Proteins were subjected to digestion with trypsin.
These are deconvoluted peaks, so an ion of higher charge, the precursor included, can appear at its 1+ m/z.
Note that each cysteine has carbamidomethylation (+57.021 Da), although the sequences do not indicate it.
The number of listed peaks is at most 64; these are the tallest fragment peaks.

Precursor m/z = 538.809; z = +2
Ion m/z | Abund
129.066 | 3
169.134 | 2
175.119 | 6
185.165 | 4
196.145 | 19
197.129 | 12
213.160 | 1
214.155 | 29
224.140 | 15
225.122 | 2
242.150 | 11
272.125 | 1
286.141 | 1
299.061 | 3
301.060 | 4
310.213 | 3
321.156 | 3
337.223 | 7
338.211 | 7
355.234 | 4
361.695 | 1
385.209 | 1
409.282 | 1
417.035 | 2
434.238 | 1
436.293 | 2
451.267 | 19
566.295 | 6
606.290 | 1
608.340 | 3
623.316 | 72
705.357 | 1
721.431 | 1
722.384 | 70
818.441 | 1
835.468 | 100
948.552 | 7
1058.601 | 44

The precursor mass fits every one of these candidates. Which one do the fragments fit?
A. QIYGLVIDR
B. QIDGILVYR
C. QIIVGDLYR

QIIVGDLYR, choice C. Count the b and y ions that match: 4 for A, 4 for B and 10 for C.

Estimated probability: 99%
Fragment ions: 835.468 y(7) | 623.316 y(5) | 722.384 y(6) | 214.155 a(2) | 451.267 y(3) | 224.140 b(2)-H2O | 242.150 b(2) | 338.211 b(3)-NH3 | 337.223 b(3)-H2O | 948.552 y(8) | 175.119 y(1) | 566.295 y(4) | 185.165 internal IV-CO | 355.234 b(3) | 608.340 b(6)-H2O | 321.156 y(2)-NH3 | 436.293 b(4)-H2O | 225.122 b(2)-NH3 | 213.160 internal IV | 606.290 y(5)-NH3 | 385.209 internal IVGD | 818.441 y(7)-NH3 | 721.431 b(7)-H2O | 705.357 y(6)-NH3 | 272.125 internal VGD | 286.141 internal GDL | 361.695 y(6)++ | 434.238 y(3)-NH3